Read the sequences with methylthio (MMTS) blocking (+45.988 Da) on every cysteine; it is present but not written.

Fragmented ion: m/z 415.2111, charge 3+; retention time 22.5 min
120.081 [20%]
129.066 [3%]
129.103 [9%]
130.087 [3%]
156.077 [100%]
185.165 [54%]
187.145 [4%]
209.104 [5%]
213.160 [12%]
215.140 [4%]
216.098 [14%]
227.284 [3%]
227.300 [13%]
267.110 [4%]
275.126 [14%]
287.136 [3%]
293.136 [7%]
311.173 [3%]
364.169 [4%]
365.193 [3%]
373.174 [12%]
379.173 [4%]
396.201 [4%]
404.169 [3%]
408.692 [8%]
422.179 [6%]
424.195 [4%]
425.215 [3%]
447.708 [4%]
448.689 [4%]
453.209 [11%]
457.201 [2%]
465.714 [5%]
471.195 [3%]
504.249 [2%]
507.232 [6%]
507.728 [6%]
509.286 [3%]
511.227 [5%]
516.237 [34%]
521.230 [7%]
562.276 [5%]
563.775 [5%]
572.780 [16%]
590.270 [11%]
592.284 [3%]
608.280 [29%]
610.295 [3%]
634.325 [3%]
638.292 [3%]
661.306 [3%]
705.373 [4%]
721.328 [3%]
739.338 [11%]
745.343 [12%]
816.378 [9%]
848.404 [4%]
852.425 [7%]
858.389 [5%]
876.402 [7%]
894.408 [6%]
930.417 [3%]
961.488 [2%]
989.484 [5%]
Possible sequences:
#1 VLTNAHSVEHH	0.99
Modified residues: none; Order taken from the database: S7-V8
Annotated peaks:
156.077  y1
185.165  a2
516.237  y9^2
608.280  y5
572.780  y10^2
275.126  y2-18
216.098  TN internal
745.343  y6
373.174  y6^2
213.160  b2
590.270  y5-18
453.209  HSVE internal
816.378  y7
408.692  y7^2
293.136  y2
422.179  y3
507.728  y9-17^2
507.232  y9-18^2
465.714  y8^2
563.775  y10-18^2
209.104  AH internal
424.195  TNAH internal
364.169  y6-18^2
705.373  b7-18
187.145  LT-28 internal
215.140  LT internal
267.110  EH internal
287.136  TNA internal
930.417  y8
404.169  y3-18
457.201  y8-17^2

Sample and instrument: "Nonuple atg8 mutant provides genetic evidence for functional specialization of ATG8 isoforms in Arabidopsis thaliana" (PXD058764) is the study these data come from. Source organism: Arabidopsis thaliana. The sample: strain: Col-0; material: seedlings, 7-day-old; extract: streptavidin pull-down of biotinylated proteins, on-bead trypsin digest. Proteolytic enzyme: trypsin. Recorded with HCD fragmentation (instrument: Orbitrap Exploris 480).